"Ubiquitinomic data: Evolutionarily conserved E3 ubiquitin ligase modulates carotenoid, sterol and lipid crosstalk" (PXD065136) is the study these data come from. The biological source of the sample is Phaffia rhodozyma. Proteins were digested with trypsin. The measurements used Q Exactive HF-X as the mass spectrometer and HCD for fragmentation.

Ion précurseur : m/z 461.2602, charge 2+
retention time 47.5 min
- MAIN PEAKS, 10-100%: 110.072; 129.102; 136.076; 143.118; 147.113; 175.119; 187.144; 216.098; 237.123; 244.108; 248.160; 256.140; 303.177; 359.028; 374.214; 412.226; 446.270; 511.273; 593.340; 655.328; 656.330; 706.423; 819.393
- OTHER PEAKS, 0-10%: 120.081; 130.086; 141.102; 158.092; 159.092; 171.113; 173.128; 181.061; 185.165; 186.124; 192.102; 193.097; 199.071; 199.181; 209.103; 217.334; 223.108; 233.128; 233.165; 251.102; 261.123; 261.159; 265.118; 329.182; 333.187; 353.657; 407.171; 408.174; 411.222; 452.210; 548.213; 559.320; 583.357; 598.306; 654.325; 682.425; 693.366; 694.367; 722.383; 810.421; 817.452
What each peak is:
imm F 120.08
y1-NH3 158.09
y1 175.12
b2-NH3 199.07
b2 216.10
b3 329.18
y3 333.19
y4 446.27
y5 593.34
y6 706.42
y7-NH3 817.45
Leading candidate: SQIFLASR
How sure: very high
Modified residues: none
Elemental formula: C41H68N12O12
Calculated monoisotopic mass: 920.5080 Da
Precursor mass error: -2.3 ppm
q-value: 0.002
Protein match: NADH:ubiquinone oxidoreductase, NDUFA9/39kDa subunit (A0A0F7SWF4)
Organism: Phaffia rhodozyma
Precursor neutral mass: 920.506 Da